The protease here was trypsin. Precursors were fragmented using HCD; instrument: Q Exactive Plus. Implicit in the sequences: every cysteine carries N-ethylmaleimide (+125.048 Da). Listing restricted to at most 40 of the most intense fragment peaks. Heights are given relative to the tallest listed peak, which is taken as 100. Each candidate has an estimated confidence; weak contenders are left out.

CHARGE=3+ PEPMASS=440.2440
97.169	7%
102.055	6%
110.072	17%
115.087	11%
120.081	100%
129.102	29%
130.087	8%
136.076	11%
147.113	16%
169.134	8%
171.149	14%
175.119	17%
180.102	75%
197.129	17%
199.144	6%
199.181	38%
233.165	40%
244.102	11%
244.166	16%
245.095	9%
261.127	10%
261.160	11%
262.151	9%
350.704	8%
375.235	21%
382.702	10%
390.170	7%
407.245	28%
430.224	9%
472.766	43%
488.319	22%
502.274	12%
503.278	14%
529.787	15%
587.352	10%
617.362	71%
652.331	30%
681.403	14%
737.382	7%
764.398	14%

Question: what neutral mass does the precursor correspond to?
Take the m/z, subtract 1.00728, multiply what remains by 3, and you get 1317.710 Da.

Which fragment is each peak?
147.11 = y1; 244.17 = y2; 587.35 = y5; 472.77 = y8^2+; 529.79 = y9^2+; 261.16 = b2; 129.10 = y1-H2O; 130.09 = y1-NH3; 233.17 = a2; 120.08 = immonium F

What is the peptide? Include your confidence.
FLNPM[Oxidation]ISQKPK - 0.99
Apparently also in the isolation window: LM[Oxidation]EILSR (2+, m/z 439.24): 175.12 = y1; 261.13 = b2; 262.15 = y2; 375.24 = y3; 390.17 = b3; 488.32 = y4; 617.36 = y5; 764.40 = y6